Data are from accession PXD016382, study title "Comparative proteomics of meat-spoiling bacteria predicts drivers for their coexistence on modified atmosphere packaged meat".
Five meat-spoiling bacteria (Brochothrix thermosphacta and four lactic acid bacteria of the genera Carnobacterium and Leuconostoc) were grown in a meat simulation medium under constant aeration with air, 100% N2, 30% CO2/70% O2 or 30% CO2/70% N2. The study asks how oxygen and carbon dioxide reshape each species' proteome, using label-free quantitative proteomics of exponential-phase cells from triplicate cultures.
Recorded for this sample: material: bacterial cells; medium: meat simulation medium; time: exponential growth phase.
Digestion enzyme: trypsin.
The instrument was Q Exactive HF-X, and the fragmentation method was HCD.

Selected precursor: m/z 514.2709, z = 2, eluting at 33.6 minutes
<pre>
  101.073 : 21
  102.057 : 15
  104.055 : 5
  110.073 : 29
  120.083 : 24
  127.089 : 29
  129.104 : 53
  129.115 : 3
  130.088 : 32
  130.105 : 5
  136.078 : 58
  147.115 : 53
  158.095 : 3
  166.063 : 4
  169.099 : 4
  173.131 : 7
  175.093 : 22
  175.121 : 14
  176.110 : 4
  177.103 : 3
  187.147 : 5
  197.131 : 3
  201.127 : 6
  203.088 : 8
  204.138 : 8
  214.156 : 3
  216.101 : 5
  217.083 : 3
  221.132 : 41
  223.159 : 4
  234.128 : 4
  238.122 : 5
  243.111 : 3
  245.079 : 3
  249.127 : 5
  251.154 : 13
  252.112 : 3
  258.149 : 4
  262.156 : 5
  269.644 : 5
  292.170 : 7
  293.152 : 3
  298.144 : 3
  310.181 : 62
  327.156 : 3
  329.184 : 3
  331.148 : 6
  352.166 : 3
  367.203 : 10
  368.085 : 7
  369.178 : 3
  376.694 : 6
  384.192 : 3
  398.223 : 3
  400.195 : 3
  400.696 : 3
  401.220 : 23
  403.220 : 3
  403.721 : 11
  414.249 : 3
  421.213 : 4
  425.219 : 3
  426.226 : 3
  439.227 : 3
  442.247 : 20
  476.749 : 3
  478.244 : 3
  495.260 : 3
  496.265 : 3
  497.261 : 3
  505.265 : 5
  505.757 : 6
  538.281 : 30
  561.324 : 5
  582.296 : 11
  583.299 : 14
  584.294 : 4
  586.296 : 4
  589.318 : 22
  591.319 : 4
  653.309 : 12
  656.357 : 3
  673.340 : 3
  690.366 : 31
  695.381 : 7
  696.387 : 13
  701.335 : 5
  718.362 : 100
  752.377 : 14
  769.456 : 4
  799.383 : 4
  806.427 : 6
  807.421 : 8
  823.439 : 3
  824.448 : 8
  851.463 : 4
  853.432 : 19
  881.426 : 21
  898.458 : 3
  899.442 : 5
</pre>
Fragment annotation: y1 (147.115) | y2 (310.181) | y3 (439.227) | y4 (586.296) | b4 (442.247) | b5 (589.318) | b6 (718.362) | b7 (881.426) | y1-18 (129.104) | y1-17 (130.088) | y2-18 (292.170) | y2-17 (293.152) | y3-18 (421.213) | b4-17 (425.219) | b6-17 (701.335) | a1 (129.115) | a4 (414.249) | a5 (561.324) | a6 (690.366) | a7 (853.432) | parent-18^2 (505.265) | parent-17^2 (505.757) | imm(E) (102.057) | imm(F) (120.083) | imm(Y) (136.078)
Top candidate: RGVEFEYK [0.99]
Mods: none; Formula: C47H70N12O14; Theoretical neutral mass: 1026.5134 Da; Error: +13.4 ppm; Matched intensity: 50%; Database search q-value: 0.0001; Protein match: DEAD-box ATP-dependent RNA helicase CshB (cshB, A0A1D2K914); Taxon: Brochothrix thermosphacta; Order not fixed by the main ion series: R1-E4